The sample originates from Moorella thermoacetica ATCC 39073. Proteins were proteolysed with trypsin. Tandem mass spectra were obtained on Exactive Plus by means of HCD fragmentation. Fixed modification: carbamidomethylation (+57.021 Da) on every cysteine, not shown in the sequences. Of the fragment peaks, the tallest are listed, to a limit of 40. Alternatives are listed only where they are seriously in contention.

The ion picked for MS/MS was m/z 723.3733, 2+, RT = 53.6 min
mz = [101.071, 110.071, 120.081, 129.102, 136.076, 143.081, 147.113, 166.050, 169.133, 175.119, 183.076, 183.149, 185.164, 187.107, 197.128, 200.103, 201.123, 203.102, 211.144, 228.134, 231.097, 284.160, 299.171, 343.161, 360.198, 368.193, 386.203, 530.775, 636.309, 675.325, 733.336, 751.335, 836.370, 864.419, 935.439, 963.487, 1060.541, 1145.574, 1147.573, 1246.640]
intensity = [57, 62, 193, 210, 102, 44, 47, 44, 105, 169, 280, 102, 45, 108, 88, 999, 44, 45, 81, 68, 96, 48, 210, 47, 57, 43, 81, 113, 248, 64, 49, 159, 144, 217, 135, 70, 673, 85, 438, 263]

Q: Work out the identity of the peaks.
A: b2+ at 200.103, y9+ at 1060.541, y10+ at 1147.573, b2-NH3+ at 183.076, y11+ at 1246.640, y5+ at 636.309, y7+ at 864.419, b3+ at 299.171, imm. F at 120.081, y1+ at 175.119, y6+ at 751.335, y9++ at 530.775, internal-VS at 187.107, internal-PV-CO at 169.133, internal-PV at 197.128, b4+ at 386.203, y8+ at 963.487, internal-QV at 228.134, y3+ at 360.198, imm. Q at 101.071, internal-VSP at 284.160, b4-H2O+ at 368.193

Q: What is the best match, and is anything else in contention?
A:
  AQVSPVLN[Deamidated]FENAR (99%)

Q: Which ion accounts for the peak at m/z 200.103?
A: m/z 200.103 is assigned as b2+, that is, the first 2 residues (AQ), charge 1+.